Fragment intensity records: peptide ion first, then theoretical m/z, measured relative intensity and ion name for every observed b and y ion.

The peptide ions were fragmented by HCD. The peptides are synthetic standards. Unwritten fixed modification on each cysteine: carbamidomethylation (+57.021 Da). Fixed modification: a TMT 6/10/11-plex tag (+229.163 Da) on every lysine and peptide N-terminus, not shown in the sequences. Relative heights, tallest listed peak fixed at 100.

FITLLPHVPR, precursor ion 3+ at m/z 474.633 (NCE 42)
(175.119;21) <y1>
(254.653;37) <y4^2+>
(272.172;50) <y2>
(303.180;13) <y5^2+>
(371.240;31) <y3>
(377.239;48) <b1>
(490.323;54) <b2>
(508.299;35) <y4>
(591.370;100) <b3>
(605.352;68) <y5>
(704.454;26) <b4>
(718.436;4) <y6>
(817.539;4) <b5>
(831.520;1) <y7>

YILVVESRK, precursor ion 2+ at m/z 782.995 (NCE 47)
(376.276;42) <y1>
(393.234;100) <b1>
(506.318;53) <b2>
(532.377;4) <y2>
(619.409;70) <y3>
(718.470;21) <b4>
(748.451;3) <y4>
(817.539;6) <b5>
(847.520;4) <y5>
(946.581;7) <b6>
(1033.613;1) <b7>
(1059.672;5) <y7>
(1172.756;4) <y8>

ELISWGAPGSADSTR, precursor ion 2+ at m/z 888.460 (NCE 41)
(175.119;33) <y1>
(276.167;6) <y2>
(359.213;100) <b1>
(363.199;63) <y3>
(472.297;68) <b2>
(478.226;5) <y4>
(549.263;3) <y5>
(585.381;31) <b3>
(636.295;2) <y6>
(672.413;22) <b4>
(693.316;2) <y7>
(790.369;16) <y8>
(858.492;4) <b5>
(861.406;4) <y9>
(915.514;14) <b6>
(918.428;11) <y10>
(986.551;6) <b7>
(1104.507;5) <y11>
(1191.539;11) <y12>
(1304.623;4) <y13>
(1417.707;3) <y14>

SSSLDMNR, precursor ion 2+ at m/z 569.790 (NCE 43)
(175.119;82) <y1>
(289.162;10) <y2>
(317.202;21) <b1>
(404.234;16) <b2>
(420.202;100) <y3>
(491.266;43) <b3>
(535.229;6) <y4>
(604.350;16) <b4>
(719.377;78) <b5>
(735.345;3) <y6>
(822.377;6) <y7>
(850.418;4) <b6>

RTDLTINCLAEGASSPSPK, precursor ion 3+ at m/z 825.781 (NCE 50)
(193.639;2) <b1^2+>
(237.168;6) <y2^2+>
(244.163;3) <b2^2+>
(301.677;69) <b3^2+>
(358.219;9) <b4^2+>
(376.276;48) <y1>
(386.271;11) <b1>
(408.742;26) <b5^2+>
(465.285;11) <b6^2+>
(473.328;100) <y2>
(487.319;4) <b2>
(522.306;32) <b7^2+>
(560.361;17) <y3>
(580.311;4) <y10^2+>
(602.346;47) <b3>
(636.854;2) <y11^2+>
(657.413;17) <y4>
(658.863;2) <b9^2+>
(694.382;2) <b10^2+>
(715.430;10) <b4>
(744.445;7) <y5>
(816.478;18) <b5>
(831.477;3) <y6>
(929.562;8) <b6>
(959.536;1) <y8>
(1043.605;20) <b7>
(1159.616;2) <y10>
(1203.635;2) <b8>
(1272.700;1) <y11>

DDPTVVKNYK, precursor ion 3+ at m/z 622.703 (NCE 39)
(345.197;28) <b1>
(376.276;22) <y1>
(460.224;100) <b2>
(505.824;6) <y4^2+>
(539.339;9) <y2>
(555.358;6) <y5^2+>
(604.892;4) <y6^2+>
(607.363;7) <b7^2+>
(653.382;16) <y3>
(655.416;2) <y7^2+>
(658.325;5) <b4>
(664.385;6) <b8^2+>
(703.942;66) <y8^2+>
(745.916;3) <b9^2+>
(757.393;8) <b5>
(761.456;6) <y9^2+>
(1010.640;6) <y4>
(1109.708;5) <y5>